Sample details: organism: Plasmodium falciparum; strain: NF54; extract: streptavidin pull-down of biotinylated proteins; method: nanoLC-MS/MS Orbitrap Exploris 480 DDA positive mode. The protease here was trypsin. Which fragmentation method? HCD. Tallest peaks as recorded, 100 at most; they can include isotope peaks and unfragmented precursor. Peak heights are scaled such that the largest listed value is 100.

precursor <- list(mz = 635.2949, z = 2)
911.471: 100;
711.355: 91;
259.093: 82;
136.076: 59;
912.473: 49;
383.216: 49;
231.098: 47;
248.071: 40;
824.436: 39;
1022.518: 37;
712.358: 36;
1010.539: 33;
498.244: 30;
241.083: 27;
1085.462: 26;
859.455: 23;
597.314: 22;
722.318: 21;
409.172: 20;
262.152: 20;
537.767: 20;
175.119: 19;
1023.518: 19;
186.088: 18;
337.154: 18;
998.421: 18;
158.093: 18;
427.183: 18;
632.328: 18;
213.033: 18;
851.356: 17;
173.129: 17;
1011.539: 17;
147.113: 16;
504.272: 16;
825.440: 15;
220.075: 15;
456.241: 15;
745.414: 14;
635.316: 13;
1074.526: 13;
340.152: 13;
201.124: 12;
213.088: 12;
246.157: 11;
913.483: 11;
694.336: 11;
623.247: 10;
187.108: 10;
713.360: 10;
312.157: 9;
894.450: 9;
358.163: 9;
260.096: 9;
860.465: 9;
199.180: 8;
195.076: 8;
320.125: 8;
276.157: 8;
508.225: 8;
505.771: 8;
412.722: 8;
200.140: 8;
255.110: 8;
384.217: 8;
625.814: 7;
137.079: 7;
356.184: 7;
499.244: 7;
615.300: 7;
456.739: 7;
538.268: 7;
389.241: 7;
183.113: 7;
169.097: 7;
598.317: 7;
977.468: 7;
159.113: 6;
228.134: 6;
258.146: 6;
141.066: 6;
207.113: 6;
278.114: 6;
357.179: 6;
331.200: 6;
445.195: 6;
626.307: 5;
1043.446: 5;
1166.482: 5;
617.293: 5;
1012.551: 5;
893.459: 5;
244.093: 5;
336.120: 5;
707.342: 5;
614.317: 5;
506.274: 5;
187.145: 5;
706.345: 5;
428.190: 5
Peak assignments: 136.076 (immonium Y), 137.079 (immonium Y M+1), 147.113 (y(1)), 220.075 (a(2)), 248.071 (b(2)), 258.146 (y(2)-H2O), 276.157 (y(2)), 389.241 (y(3)), 504.272 (y(4)), 614.317 (y(5)-H2O), 615.300 (y(5)-NH3), 632.328 (y(5)), 745.414 (y(6)), 859.455 (y(7)), 860.465 (y(7) M+1), 1022.518 (y(8)), 1023.518 (y(8) M+1)
Sequence: SC(cam)YNIQDLEK
Estimated confidence: 99%
Mods: carbamidomethylation on C2
Bonds covered: 8 of 9
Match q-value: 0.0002
Observed mass: 1268.575 Da
Residues the ladder does not order: S1-C2
Apparently also in the isolation window: NASFEVDMDSR, 2+, precursor 635.77. Ions: 175.119 (y(1)), 186.088 (b(2)), 262.152 (y(2)), 623.247 (y(5)), 722.318 (y(6)), 851.356 (y(7)), 1085.462 (y(9))